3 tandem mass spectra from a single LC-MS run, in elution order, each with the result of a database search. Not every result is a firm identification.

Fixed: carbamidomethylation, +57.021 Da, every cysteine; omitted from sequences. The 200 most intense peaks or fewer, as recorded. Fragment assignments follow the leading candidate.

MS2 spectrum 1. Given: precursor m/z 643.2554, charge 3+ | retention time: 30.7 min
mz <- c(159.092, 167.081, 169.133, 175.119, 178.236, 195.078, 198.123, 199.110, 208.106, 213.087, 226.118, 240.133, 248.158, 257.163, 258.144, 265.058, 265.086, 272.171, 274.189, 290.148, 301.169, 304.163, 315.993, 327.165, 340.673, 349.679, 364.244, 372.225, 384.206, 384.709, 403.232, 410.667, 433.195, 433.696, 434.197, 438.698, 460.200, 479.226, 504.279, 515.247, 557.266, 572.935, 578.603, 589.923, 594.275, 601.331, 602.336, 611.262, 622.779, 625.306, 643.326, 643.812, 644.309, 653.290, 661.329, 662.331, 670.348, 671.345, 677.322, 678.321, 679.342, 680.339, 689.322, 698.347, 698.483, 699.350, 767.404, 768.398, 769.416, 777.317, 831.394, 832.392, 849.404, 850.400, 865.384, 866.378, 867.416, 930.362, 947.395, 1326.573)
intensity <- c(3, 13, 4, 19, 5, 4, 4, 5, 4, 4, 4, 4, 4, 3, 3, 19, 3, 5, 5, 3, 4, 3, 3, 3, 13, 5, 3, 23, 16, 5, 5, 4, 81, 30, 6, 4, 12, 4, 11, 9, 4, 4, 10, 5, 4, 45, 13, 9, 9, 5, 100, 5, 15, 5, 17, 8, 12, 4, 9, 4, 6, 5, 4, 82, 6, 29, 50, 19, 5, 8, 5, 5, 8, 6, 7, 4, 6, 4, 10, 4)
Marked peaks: 175.119 y1 +R, 290.148 y2 +D, 403.232 y3 +L, 504.279 y4 +T, 601.331 y5 +P, 301.169 y5++, 865.384 y7 +PS[Phospho], 433.195 y7++, 670.348 y6-H3PO4, 767.404 y7-H3PO4, 384.206 y7-H3PO4++, 515.247 b5-H3PO4, 384.709 y7-H3PO4++ isotope, 433.696 y7++ isotope, 434.197 y7++ 2nd isotope, 602.336 y5 isotope, 671.345 y6-H3PO4 isotope
Interpretation: TS[Phospho]SKESS[Phospho]PVPS[Phospho]PTLDR - less likely, 25%; T[Phospho]SSKESS[Phospho]PVPS[Phospho]PTLDR - less likely, 20%; TSS[Phospho]KESS[Phospho]PVPS[Phospho]PTLDR - less likely, 15%; TSSKES[Phospho]S[Phospho]PVPS[Phospho]PTLDR - less likely, 15%
Same sequence; the site is what is uncertain.

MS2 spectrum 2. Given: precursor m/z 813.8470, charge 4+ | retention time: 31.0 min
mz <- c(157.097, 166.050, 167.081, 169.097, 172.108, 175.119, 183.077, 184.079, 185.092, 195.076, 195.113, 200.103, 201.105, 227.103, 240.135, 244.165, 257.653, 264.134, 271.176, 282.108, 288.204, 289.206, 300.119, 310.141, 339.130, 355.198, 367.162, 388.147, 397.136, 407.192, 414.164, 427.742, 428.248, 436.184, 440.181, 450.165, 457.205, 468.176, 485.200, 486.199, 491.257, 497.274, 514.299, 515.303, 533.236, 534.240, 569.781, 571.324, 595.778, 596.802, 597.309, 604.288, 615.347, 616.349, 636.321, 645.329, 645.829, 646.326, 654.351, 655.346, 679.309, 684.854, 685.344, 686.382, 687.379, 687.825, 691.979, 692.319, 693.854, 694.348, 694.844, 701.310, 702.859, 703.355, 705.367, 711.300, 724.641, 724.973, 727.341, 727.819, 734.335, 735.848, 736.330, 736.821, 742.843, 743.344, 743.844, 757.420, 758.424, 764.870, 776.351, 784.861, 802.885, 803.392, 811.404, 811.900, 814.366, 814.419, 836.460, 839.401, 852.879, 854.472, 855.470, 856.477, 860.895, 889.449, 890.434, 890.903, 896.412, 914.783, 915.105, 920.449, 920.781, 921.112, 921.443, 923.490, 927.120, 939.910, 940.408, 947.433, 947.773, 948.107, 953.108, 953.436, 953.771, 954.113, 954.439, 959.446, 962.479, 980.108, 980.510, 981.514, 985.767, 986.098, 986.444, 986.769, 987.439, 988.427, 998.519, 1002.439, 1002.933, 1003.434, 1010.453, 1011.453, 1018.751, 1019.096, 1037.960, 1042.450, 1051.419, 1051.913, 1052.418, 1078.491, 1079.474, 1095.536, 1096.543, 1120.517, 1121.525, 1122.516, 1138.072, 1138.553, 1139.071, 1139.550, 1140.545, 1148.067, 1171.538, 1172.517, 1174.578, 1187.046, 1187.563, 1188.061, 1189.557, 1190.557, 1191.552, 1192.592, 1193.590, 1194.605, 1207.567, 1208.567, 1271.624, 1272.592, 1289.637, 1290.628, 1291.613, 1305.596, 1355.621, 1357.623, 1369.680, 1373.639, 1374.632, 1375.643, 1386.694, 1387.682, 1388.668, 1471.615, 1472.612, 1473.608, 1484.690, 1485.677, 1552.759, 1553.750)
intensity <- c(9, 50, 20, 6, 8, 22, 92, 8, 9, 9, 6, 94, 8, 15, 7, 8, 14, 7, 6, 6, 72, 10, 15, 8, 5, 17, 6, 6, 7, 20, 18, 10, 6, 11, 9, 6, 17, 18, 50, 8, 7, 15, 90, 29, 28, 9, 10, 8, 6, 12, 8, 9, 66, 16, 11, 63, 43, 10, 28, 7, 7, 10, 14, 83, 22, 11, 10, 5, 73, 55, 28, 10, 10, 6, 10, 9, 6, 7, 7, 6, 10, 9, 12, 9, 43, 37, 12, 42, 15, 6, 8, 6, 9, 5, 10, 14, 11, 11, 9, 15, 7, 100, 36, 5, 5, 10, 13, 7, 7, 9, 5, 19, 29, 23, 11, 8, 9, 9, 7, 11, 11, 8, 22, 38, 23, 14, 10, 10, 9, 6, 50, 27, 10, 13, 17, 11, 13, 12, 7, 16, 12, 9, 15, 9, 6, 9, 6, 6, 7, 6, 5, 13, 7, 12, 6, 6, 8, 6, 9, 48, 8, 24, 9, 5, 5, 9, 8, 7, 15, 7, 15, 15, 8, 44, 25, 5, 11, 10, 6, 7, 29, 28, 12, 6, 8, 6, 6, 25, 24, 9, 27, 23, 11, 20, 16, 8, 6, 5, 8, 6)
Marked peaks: 175.119 y1 +R, 288.204 y2 +I, 514.299 y4 +PE, 257.653 y4++, 615.347 y5 +T, 686.382 y6 +A, 757.420 y7 +A, 854.472 y8 +P, 427.742 y8++, 1078.491 y10 +GS[Phospho], 1484.690 y14, 742.843 y14++, 200.103 b2 +AQ, 271.176 y2-NH3, 497.274 y4-NH3, 836.460 y8-H2O, 923.490 y9-H3PO4, 980.510 y10-H3PO4, 1095.536 y11-H3PO4, 1192.592 y12-H3PO4, 596.802 y12-H3PO4++, 645.329 y13-H3PO4++, 1386.694 y14-H3PO4, 693.854 y14-H3PO4++, 734.335 y14-NH3++, 183.077 b2-NH3, 367.162 b4-NH3, 172.108 a2, 157.097 PS-CO internal, 167.081 PS-H2O internal, 169.097 AP internal, 185.092 PS internal, 195.113 PP internal, 227.103 PE internal, 240.135 PAA internal, 282.108 PSD-H2O internal, 300.119 PSD internal, 310.141 PPD internal, 355.198 PEK internal, 388.147 SDNA internal, 407.192 PPPD internal, 414.164 PSDN internal, 485.200 PSDNA internal, 184.079 b2-NH3 isotope, 201.105 b2 isotope, 289.206 y2 isotope, 486.199 PSDNA internal isotope, 515.303 y4 isotope, 597.309 y12-H3PO4++ isotope, 616.349 y5 isotope, 645.829 y13-H3PO4++ isotope, 646.326 y13-H3PO4++ 2nd isotope, 687.379 y6 isotope, 743.344 y14++ isotope, 743.844 y14++ 2nd isotope, 758.424 y7 isotope, 855.470 y8 isotope, 856.477 y8 2nd isotope, 981.514 y10-H3PO4 isotope, 1096.543 y11-H3PO4 isotope, 1193.590 y12-H3PO4 isotope
Interpretation: AQPSDNAPEKGNKS[Phospho]PS[Phospho]PPPDGS[Phospho]PAATPEIR - about even, 55%; AQPS[Phospho]DNAPEKGNKS[Phospho]PSPPPDGS[Phospho]PAATPEIR - less likely, 15%; AQPS[Phospho]DNAPEKGNKSPS[Phospho]PPPDGS[Phospho]PAATPEIR - less likely, 10%
Same sequence; the site is what is uncertain.

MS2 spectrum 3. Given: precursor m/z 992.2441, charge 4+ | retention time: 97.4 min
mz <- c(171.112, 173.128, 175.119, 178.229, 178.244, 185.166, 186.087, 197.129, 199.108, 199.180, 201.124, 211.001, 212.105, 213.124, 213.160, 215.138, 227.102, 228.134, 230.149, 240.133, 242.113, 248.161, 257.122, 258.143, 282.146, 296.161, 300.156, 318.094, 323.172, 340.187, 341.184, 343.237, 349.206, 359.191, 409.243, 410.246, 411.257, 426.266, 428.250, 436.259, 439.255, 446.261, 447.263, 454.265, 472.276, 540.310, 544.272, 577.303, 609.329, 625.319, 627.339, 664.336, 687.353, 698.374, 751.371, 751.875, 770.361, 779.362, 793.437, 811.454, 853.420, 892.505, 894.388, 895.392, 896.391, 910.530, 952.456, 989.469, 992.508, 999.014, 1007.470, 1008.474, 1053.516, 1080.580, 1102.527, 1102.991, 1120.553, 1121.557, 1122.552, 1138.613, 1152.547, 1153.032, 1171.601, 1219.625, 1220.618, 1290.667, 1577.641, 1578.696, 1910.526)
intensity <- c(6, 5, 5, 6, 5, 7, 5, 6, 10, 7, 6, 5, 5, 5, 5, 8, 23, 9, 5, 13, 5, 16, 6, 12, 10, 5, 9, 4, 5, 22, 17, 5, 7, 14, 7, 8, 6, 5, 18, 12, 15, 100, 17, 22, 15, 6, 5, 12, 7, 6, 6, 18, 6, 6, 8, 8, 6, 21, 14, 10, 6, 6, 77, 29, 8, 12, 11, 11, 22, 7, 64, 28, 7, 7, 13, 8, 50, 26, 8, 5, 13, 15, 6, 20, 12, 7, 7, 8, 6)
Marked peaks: 248.161 y2 +TK, 349.206 y3 +T, 446.261 y4 +P, 577.303 y5 +M, 664.336 y6 +S, 779.362 y7 +D, 894.388 y8 +D, 1007.470 y9 +I, 1120.553 y10 +L, 1219.625 y11 +V, 1290.667 y12 +A, 171.112 b2 +LG, 258.143 b3 +S, 472.276 b5 +LT, 698.374 b7 +PE, 811.454 b8 +I, 910.530 b9 +V, 428.250 y4-H2O, 989.469 y9-H2O, 240.133 b3-H2O, 454.265 b5-H2O, 793.437 b8-H2O, 892.505 b9-H2O, 1080.580 b11-H2O, 230.149 a3, 173.128 SL-CO internal, 185.166 IV-CO internal, 186.087 NA internal, 197.129 LT-H2O internal, 199.108 TP internal, 201.124 SL internal, 213.160 IV internal, 215.138 LT internal, 227.102 PE internal, 228.134 LN internal, 257.122 NAA internal, 282.146 PTT-H2O internal, 300.156 PTT internal, 318.094 DDS internal, 340.187 PEI internal, 359.191 GSLT internal, 439.255 PEIV internal, 627.339 PEIVST internal, 447.263 y4 isotope, 895.392 y8 isotope, 896.391 y8 2nd isotope, 1008.474 y9 isotope, 1121.557 y10 isotope, 1122.552 y10 2nd isotope, 1220.618 y11 isotope
Interpretation: LGSLTPEIVSTPSS[Phospho]PEEEDKSILNAAVLIDDSMPTTK isolated at M+1 - about even, 40%; LGSLTPEIVST[Phospho]PSSPEEEDKSILNAAVLIDDSMPTTK isolated at M+1 - less likely, 20%; LGSLTPEIVSTPS[Phospho]SPEEEDKSILNAAVLIDDSMPTTK isolated at M+1 - less likely, 10%; LGSLTPEIVSTPSSPEEEDKS[Phospho]ILNAAVLIDDSMPTTK isolated at M+1 - less likely, 10%
Same sequence; the site is what is uncertain.

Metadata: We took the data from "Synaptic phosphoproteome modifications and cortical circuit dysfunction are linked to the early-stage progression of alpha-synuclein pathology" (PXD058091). The sample was taken from Mus musculus. Sample conditions: strain: C57; material: sensorimotor cortex homogenate; treatment: alpha-synuclein preformed fibrils; time: 3 months post-injection; extract: phosphopeptide enrichment (PolyMAC). Proteins were subjected to digestion with trypsin. Mass spectrometer Orbitrap Fusion Lumos, fragmentation HCD.